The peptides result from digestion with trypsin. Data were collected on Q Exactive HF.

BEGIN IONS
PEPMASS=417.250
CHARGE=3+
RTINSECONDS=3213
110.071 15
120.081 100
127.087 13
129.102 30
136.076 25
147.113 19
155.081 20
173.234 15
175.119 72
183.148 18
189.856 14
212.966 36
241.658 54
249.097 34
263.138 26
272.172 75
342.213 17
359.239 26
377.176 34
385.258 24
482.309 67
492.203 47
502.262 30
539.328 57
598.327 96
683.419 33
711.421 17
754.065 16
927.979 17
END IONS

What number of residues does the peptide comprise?
Its length is 12 residues.

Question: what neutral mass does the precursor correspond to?
1248.728 Da. Working: subtract the proton mass 1.00728 from the m/z, then multiply by 3.

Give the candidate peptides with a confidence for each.
LRAEAGLGPLPR
Chance of being right: 0.99
Competing matches: n/a

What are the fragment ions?
b2-17^2 127.087 | GP internal 155.081 | y1 175.119 | y4^2 241.658 | y2 272.172 | y3 385.258 | y4 482.309 | y5 539.328 | b6 598.327 | a7 683.419 | b7 711.421